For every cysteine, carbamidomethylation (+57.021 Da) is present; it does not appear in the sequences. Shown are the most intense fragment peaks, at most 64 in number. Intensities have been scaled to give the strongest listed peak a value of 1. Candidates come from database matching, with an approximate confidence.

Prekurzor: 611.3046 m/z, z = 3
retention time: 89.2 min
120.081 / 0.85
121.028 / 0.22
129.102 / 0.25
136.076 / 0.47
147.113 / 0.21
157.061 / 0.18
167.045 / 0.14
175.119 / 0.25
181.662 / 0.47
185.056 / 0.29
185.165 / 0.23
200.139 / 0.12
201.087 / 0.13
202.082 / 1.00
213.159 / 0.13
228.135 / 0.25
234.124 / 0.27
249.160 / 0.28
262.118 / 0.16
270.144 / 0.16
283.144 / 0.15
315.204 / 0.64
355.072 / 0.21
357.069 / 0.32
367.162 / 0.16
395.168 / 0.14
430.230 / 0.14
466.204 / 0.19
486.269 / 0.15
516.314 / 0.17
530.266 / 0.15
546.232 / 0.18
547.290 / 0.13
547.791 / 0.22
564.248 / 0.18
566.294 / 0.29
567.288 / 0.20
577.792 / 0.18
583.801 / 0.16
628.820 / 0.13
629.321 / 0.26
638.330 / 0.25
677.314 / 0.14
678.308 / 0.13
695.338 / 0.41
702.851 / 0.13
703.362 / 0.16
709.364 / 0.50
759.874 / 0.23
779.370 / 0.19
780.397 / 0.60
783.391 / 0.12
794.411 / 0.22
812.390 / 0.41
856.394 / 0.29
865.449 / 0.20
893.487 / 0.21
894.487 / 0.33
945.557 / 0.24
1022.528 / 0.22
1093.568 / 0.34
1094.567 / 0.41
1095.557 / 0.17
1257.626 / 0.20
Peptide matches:
- SNLNFYAELAAAHDPAK [0.99]
Chemical formula: C82H122N22O26
Monoisotopic mass: 1830.8901 Da
Mass error: +1.0 ppm
Intensity explained: 43%
Backbone bonds with an ion: 12 of 16
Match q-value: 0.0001
Labelled peaks: 120.081 [Imm-F], 129.102 [y1-18], 136.076 [Imm-Y], 147.113 [y1], 185.056 [b2-17], 200.139 [y2-18], 202.082 [b2], 315.204 [y3], 395.168 [AAHD internal], 430.230 [y4], 547.290 [y11^2+], 567.288 [y5], 628.820 [y12^2+], 638.330 [y6], 709.364 [y7], 780.397 [y8], 893.487 [y9], 1022.528 [y10], 1093.568 [y11], 1094.567 [y11 13C]
Probable second peptide in the scan: LGPNM(ox)TPELAVEYVER/3 at m/z 611.97, with 175.119 [y1], 566.294 [y4], 695.338 [y5], 794.411 [y6], 856.394 [b8], 865.449 [y7]

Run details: The biological source of the sample is Mycobacterium tuberculosis H37Rv. The sample was digested using trypsin. Data acquired on Orbitrap Eclipse.